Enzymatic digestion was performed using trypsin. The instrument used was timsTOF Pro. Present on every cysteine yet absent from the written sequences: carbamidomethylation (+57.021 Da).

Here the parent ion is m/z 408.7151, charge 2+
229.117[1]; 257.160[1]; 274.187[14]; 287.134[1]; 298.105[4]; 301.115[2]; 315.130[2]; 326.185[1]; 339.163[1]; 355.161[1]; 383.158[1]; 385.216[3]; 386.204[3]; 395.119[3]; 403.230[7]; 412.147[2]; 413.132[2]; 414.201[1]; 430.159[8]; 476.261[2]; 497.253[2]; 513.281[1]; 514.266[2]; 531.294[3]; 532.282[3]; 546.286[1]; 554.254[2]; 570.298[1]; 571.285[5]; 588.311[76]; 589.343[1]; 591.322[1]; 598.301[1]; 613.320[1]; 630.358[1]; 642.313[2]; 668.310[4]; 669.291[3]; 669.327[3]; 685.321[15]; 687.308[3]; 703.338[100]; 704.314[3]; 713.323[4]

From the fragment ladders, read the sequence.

With m/z 408.7151 and charge 2+, the precursor has a neutral mass of 815.416 Da.

y fragments, read from the C-terminus, starting with one water and one proton (19.018):
y2 274.187: +255.169 = possibly R + V
y3 403.230: +129.043 = E
y4 531.294: +128.064 = Q
y5 588.311: +57.017 = G
y6 703.338: +115.027 = D
The whole peptide (MH+) lies 113.08 above the last y ion, matching L/I

b-ion series, N-terminus onward, starting at 1.007 (a proton):
b2 229.117: +228.110 = possibly D + L/I, or E + V, or M + P
b4 414.201: +185.084 = possibly A + N, or G + Q
b6 642.313: +228.112 = possibly D + L/I, or E + V, or M + P
Between the last b ion and the whole peptide (MH+ - H2O): 156.10 = R

From b 642.313, y 274.187 and the neutral mass: 99.07 = V

Match: IDGQEVR, calculated mass 815.414 Da. Caveat: nothing in these steps tells L from I.

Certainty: almost certain
Assigned peaks: 703.338: y6 | 588.311: y5 | 685.321: y6-H2O | 274.187: y2 | 430.159: internal DGQE | 403.230: y3 | 571.285: y5-NH3 | 386.204: y3-NH3 | 385.216: y3-H2O | 531.294: y4 | 301.115: internal DGQ | 315.130: internal GQE | 514.266: y4-NH3 | 642.313: b6 | 414.201: b4 | 257.160: y2-NH3 | 229.117: b2 | 570.298: y5-H2O | 513.281: y4-H2O